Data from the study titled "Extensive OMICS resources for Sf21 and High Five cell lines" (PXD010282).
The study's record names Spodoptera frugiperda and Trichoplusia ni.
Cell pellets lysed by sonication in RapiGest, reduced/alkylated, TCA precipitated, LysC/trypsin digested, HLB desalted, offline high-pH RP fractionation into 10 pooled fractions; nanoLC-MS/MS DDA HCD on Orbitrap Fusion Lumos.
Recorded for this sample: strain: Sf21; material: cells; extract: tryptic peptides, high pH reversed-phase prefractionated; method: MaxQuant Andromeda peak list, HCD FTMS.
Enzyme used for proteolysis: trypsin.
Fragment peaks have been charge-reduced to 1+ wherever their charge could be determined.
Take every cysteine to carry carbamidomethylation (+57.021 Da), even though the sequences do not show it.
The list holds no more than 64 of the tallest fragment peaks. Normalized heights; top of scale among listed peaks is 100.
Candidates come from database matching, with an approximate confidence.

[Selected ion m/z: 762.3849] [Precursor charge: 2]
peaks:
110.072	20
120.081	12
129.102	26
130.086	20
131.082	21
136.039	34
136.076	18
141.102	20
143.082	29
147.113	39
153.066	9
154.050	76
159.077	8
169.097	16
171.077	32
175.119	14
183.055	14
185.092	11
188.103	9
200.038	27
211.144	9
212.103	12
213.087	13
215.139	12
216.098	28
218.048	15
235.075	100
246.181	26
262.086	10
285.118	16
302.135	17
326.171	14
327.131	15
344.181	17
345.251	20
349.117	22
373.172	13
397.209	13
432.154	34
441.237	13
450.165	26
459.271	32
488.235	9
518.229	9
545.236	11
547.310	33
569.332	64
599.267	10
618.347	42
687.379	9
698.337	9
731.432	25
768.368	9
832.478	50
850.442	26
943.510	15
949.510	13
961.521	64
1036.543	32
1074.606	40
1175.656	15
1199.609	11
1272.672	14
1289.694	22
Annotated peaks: 147.113 [y1] | 246.181 [y2] | 345.251 [y3] | 547.310 [y5] | 618.347 [y6] | 731.432 [y7] | 832.478 [y8] | 961.521 [y9] | 1074.606 [y10] | 1175.656 [y11] | 1289.694 [y12] | 235.075 [b2] | 349.117 [b3] | 450.165 [b4] | 129.102 [y1-H2O] | 130.086 [y1-NH3] | 943.510 [y9-H2O] | 1272.672 [y12-NH3] | 171.077 [b2-CH4SO] | 285.118 [b3-CH4SO] | 432.154 [b4-H2O] | 545.236 [b5-H2O] | 131.082 [int AS-CO] | 159.077 [int AS] | 188.103 [int NT-CO] | 215.139 [int TL] | 216.098 [int NT] | 262.086 [int M(+15.99)N] | 302.135 [int SDV] | 326.171 [int TLE-H2O] | 344.181 [int TLE] | 373.172 [int ASDV]
Sequence: SM(+15.99)NTLETLASDVVK
Match probability: 99%
PTMs: oxidation on M2 | Precursor mass error: +0.2 ppm | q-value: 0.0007 | Protein match: SFRICE_027852 (SFRICE_027852, A0A2H1X050) | Organism: Spodoptera frugiperda